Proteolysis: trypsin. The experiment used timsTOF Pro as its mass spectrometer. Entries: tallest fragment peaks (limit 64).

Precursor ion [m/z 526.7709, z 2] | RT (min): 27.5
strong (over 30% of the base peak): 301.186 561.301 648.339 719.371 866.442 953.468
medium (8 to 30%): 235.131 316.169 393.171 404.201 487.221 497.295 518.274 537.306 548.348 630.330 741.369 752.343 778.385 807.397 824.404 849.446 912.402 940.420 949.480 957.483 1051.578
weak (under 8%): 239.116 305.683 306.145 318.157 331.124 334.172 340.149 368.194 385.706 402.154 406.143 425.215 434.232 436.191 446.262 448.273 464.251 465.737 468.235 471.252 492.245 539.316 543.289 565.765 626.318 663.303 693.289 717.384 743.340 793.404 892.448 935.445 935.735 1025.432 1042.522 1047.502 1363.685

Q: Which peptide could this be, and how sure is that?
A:
  VSFASPYPGK [secure, 99%]

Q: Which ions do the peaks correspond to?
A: y3 (301.186), y4 (464.251), y5 (561.301), y6 (648.339), y7 (719.371), y8 (866.442), y9 (953.468), b3 (334.172), b5 (492.245), y6-H2O (630.330), y8-NH3++ (425.215), y9-H2O (935.445), y9-H2O++ (468.235), b3-H2O (316.169), int. SFA (306.145)

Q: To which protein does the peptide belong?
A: TIGR00266 family protein (SAMN05444388_109124, A0A1M5S5J6), residues 91 to 100.

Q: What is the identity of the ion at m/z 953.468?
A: The annotation at m/z 953.468 is y9, which stands for the last 9 residues (SFASPYPGK), charge 1+.